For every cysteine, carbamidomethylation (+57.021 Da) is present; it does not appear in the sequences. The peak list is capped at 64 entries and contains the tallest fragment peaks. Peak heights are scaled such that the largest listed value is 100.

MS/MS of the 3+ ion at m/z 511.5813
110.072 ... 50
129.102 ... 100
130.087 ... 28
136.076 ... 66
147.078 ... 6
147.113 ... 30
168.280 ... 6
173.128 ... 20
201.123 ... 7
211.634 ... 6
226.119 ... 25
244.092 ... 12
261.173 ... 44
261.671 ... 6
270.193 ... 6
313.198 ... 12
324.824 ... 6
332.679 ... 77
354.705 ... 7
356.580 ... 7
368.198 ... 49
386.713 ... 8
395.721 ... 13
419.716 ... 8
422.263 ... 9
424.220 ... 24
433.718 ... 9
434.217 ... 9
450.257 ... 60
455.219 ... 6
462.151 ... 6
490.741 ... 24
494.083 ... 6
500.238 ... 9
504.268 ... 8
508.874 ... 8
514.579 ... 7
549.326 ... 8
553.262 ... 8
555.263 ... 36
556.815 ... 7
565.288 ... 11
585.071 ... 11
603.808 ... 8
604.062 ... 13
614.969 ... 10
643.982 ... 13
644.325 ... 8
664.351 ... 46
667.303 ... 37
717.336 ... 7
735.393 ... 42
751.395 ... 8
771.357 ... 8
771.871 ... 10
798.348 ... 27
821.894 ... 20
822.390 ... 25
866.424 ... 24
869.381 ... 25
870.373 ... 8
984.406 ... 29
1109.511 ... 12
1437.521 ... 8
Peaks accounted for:
147.113: y1 +K
424.220: y3 +YN
553.262: y4 +E
667.303: y5 +N
798.348: y6 +M
869.381: y7 +A
984.406: y8 +D
717.336: y12++
313.198: b3 +VGR
450.257: b4 +H
549.326: b5 +V
664.351: b6 +D
332.679: b6++
735.393: b7 +A
368.198: b7++
866.424: b8 +M
433.718: b8++
490.741: b9++ +N
1109.511: b10 +E
555.263: b10++
130.087: y1-NH3
129.102: a2
422.263: a4
244.092: int. NE
110.072: Imm-H
136.076: Imm-Y
434.217: b8++ isotope
Match: VGRHVDAMNEYNK
Certainty: 99%
Other candidates: nothing close
Mods: none
Molecular formula: C64H101N21O21S
Mass error: +1.2 ppm
Matched intensity: 69%
Protein match: Tetratricopeptide repeat protein 14 (TTC14, Q96N46)
Organism: Homo sapiens

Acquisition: Source species: Homo sapiens. The sample: strain: U2OS; treatment: hydroxyurea; time: 2 h; extract: His10-SUMO-2 conjugate purification (denaturing). Digestion of the proteins employed trypsin. The spectra were recorded with HCD fragmentation.